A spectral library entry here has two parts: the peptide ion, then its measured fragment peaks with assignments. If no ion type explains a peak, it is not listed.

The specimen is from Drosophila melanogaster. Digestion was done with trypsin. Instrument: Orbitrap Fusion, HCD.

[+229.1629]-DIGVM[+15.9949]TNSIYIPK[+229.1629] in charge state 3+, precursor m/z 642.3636
<peaks>
- [1176.610,3] "b9"
- [1158.598,1] "b9-H2O"
- [1112.611,1] "b9-CH4SO"
- [1063.526,6] "b8"
- [1045.516,10] "b8-H2O"
- [1035.530,1] "a8"
- [999.528,3] "b8-CH4SO"
- [976.495,3] "b7"
- [912.497,2] "b7-CH4SO"
- [862.556,1] "y5"
- [862.452,4] "b6"
- [844.441,2] "b6-H2O"
- [761.405,18] "b5"
- [749.475,12] "y4"
- [697.406,5] "b5-CH4SO"
- [614.369,38] "b4"
- [586.411,8] "y3"
- [586.375,7] "a4"
- [515.301,13] "b3"
- [473.327,100] "y2"
- [458.280,4] "b2"
- [430.284,2] "a2"
- [376.274,22] "y1"
- [345.196,4] "b1"
- [303.129,2] "int. TNS"
- [285.118,4] "int. TNS-H2O"
- [277.154,2] "int. IY"
- [249.159,4] "int. IY-CO"
- [249.090,1] "int. M[+15.9949]T"
- [237.167,7] "y2(2+)"
- [231.079,2] "int. M[+15.9949]T-H2O"
- [230.170,15] "cleaved tag"
- [216.097,2] "int. TN"
- [202.082,2] "int. NS"
- [201.123,1] "int. SI"
- [184.071,1] "int. NS-H2O"
- [136.075,9] "imm(Y)"
</peaks>
ID confidence: 99%